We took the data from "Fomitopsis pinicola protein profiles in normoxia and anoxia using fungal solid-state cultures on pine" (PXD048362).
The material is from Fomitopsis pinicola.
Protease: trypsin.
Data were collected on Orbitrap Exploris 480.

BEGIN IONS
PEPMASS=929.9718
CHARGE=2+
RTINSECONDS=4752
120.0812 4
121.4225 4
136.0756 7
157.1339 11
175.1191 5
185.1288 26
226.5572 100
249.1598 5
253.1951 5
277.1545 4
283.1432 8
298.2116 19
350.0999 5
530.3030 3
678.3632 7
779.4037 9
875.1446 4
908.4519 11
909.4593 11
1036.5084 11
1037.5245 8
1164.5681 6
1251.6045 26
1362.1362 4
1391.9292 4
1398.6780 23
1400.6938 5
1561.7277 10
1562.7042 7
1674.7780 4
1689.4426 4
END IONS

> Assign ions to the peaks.
175.12 y1 +R, 678.36 y6, 779.40 y7 +T, 908.45 y8 +E, 1036.51 y9 +Q, 1164.57 y10 +Q, 1251.60 y11 +S, 1398.68 y12 +F, 1561.73 y13 +Y, 185.13 b2 +AI, 298.21 b3 +L, 157.13 a2, 249.16 internal LY-CO, 277.15 internal LY, 120.08 Imm-F, 136.08 Imm-Y, 909.46 y8 isotope

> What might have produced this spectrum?
AILYFSQQETGGEFLR
ID confidence: very high
Other contenders: nothing close

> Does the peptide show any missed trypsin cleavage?
There are none.

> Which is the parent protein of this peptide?
Uncharacterized protein (FOMPIDRAFT_1063307, S8EX32, Fomitopsis schrenkii), residues 123 to 138.